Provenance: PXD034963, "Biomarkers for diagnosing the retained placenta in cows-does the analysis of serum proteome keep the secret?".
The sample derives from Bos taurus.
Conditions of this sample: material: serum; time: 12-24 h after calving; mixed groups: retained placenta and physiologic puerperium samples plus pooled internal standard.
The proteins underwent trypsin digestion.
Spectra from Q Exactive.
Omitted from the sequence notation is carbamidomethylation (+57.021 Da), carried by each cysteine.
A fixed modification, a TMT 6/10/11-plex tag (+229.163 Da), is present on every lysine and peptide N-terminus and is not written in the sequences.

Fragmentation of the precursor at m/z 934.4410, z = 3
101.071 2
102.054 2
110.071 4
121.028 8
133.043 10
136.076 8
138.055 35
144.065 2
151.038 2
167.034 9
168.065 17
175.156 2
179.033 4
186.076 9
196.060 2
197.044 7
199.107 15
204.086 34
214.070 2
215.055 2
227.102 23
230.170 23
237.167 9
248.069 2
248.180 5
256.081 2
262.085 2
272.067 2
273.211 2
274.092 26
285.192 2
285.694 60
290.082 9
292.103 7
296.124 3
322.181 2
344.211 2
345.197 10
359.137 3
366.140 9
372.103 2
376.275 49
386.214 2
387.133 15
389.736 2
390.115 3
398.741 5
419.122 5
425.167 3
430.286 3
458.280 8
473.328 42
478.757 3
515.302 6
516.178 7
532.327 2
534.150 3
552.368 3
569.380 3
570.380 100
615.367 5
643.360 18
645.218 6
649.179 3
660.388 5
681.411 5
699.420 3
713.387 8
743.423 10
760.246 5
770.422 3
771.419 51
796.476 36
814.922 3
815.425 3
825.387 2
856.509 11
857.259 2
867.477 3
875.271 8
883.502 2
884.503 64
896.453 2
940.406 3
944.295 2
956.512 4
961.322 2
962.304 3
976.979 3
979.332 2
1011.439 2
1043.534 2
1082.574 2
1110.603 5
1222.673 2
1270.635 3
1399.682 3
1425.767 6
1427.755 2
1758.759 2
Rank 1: DIGQQLPECEEDDSCPEPPK (0.99)
Modifications: only the fixed ones | Source protein: Haptoglobin (HP, Q2TBU0) | Location: 73-92 | Species: Bos taurus
What each peak is: y1 (376.275) | y2 (473.328) | y2++ (237.167) | y3 (570.380) | y3++ (285.694) | y4 (699.420) | y5 (796.476) | y5++ (398.741) | y6 (956.512) | y6++ (478.757) | y7 (1043.534) | b1 (345.197) | b2 (458.280) | b3 (515.302) | b4 (643.360) | b5 (771.419) | b6 (884.503) | b8 (1110.603) | b9 (1270.635) | b10 (1399.682) | b13 (1758.759) | y3-H2O (552.368) | y4-H2O (681.411) | y5-H2O++ (389.736) | b6-NH3 (867.477) | a2 (430.286) | a4 (615.367) | a5 (743.423) | a6 (856.509) | PE-CO internal (199.107) | PE internal (227.102) | SC internal (248.069) | EC-CO internal (262.085) | EC internal (290.082) | PEC internal (387.133) | ECE internal (419.122) | PECE internal (516.178) | CEED internal (534.150) | PECEE internal (645.218) | PECEED internal (760.246) | immonium Q (101.071) | immonium E (102.054) | immonium C(cam) (133.043) | whole tag (230.170)